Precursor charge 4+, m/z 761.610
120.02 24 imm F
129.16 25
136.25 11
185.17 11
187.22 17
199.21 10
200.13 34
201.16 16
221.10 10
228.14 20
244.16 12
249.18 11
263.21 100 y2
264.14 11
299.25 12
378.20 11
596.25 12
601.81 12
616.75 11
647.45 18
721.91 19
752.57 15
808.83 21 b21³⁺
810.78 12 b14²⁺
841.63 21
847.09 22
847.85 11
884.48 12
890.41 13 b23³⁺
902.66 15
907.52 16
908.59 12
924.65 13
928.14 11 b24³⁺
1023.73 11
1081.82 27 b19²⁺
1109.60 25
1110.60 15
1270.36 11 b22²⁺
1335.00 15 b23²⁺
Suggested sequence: KIETHESNKDLTHSPSEIDFDDEIPF, probable
Modified residues: none; Chemical formula: C133H199N33O49; Monoisotopic mass: 3042.4094 Da; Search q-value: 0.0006; Source protein: Single-stranded DNA-binding protein (ssb, P57610); Location: 146-171; Precursor neutral mass: 3042.411 Da; Stretches of unproven order: K1-S14, P15-D19, F20-D21, P25-F26

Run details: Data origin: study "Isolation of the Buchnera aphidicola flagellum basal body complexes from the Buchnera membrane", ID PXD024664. Sample from Buchnera aphidicola str. APS (Acyrthosiphon pisum). Sample details: strain: APS (symbiont of Acyrthosiphon pisum); material: Buchnera cells isolated from pea aphids; host: Acyrthosiphon pisum line LSR1, 4th instar. The digest was prepared with trypsin. Data were collected on Orbitrap Fusion. Fragment masses are of low resolution, good to about 0.5 m/z.